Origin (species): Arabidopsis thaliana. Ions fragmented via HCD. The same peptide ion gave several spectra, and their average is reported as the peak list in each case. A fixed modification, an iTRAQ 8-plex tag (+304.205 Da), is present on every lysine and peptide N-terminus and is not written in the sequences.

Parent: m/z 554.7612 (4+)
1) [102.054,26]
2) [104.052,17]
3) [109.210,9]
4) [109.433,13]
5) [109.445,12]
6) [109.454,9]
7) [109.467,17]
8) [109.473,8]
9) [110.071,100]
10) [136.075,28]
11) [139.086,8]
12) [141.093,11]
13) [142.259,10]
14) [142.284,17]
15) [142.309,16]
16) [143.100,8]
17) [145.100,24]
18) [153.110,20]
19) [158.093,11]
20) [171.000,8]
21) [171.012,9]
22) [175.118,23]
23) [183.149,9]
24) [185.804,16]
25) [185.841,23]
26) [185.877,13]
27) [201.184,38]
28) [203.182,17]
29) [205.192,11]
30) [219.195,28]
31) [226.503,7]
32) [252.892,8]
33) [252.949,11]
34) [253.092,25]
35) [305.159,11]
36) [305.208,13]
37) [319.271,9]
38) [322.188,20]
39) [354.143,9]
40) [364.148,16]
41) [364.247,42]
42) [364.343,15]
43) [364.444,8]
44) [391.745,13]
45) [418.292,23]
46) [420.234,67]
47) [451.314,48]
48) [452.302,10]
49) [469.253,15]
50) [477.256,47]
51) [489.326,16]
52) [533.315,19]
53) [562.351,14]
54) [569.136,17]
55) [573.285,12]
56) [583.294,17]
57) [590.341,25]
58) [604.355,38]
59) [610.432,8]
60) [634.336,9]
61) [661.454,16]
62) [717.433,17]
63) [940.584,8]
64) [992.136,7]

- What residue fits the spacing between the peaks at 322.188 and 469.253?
  Gap: 147.065 | Match: phenylalanine (F) | Residue mass: 147.068

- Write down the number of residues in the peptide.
  The peptide has 16 residues.

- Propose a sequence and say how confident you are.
  DGLMATHDEETENFFR - 0.99

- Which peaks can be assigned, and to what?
  175.118  y1
322.188  y2
469.253  y3
583.294  y4
420.234  b1
477.256  b2
590.341  b3
573.285  b8++
158.093  y1-NH3
305.159  y2-NH3
562.351  a3
354.143  int THD
102.054  immonium E
104.052  immonium M
110.071  immonium H
305.208  cleaved tag

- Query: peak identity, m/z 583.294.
  At m/z 583.294: y4, corresponding to the last 4 residues (NFFR), charge 1+.